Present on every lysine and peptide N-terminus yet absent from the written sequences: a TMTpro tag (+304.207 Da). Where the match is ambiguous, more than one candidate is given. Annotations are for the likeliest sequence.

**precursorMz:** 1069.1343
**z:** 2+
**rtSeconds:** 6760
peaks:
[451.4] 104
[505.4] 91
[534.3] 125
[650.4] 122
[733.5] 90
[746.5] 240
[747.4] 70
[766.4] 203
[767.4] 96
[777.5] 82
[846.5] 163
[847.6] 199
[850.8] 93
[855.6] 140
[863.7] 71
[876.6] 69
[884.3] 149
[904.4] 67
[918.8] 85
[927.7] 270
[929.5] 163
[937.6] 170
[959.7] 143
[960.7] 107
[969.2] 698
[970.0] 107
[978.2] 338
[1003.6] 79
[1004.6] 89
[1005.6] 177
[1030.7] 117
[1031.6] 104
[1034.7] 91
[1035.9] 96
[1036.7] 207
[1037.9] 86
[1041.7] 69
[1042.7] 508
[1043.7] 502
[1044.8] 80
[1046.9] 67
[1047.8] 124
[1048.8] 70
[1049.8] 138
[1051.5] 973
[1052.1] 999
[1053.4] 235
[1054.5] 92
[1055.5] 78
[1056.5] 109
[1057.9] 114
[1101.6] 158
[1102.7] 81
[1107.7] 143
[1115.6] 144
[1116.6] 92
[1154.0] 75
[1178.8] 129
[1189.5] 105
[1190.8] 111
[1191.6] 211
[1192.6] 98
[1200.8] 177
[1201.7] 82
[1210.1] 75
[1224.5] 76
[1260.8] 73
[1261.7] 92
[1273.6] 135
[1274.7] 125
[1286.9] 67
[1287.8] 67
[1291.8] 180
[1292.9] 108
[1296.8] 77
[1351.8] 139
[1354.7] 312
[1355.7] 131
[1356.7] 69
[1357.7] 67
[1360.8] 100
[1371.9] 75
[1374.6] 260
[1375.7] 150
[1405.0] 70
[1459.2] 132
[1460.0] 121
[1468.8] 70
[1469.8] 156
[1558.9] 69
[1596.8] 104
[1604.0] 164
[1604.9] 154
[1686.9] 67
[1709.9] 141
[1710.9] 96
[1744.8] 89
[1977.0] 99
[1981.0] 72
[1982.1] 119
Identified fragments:
451.4  y1
650.4  y3
937.6  y6
1036.7  y7
1107.7  y8
1178.8  y9
1291.8  y10
1405.0  y11
1604.0  y14
534.3  b2
733.5  b5
846.5  b6
959.7  b7
1030.7  b8
1101.6  b9
1200.8  b10
1287.8  b11
1558.9  b14
1686.9  b15
746.5  y4-NH3
1469.8  b13-H2O
747.4  y4-NH3 M+1
960.7  b7 M+1
1102.7  b9 M+1
1201.7  b10 M+1
1292.9  y10 M+1
1604.9  y14 M+1
Hits:
1. NDGAAILAAVSSIAQK - good, 90%
Modified residues: only the fixed ones
Calculated mass: 2136.2400 Da
Mass error: +6.6 ppm
Bonds covered: 11 of 15
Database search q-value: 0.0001
Protein: NADH-ubiquinone oxidoreductase 75 kDa subunit, mitochondrial (NDUFS1, P28331)
Location: 484-499
Protein's organism: Homo sapiens
Order not fixed by the main ion series: N1-D2, G3-A5, S12-I13

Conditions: Origin (species): Homo sapiens. HEK293T cells were subjected to Torin1 treatment or withdrawal of single amino acids, and newly synthesized proteins were labelled with azidohomoalanine, enriched on streptavidin and quantified by TMTpro 16plex. Trypsin digestion with RapiGest, TMTpro 16plex labelling, C18 SPE, Accucore150 column 180 min gradient, Orbitrap Fusion Lumos, MS3 TMT with real-time search. The sample: strain: HEK293T; material: cultured cells; extract: AHA-labelled newly synthesized proteins, streptavidin enrichment. The protease used was trypsin. Spectra were recorded on Orbitrap Fusion Lumos using CID fragmentation. The fragment scans are low resolution (about ±0.5 m/z).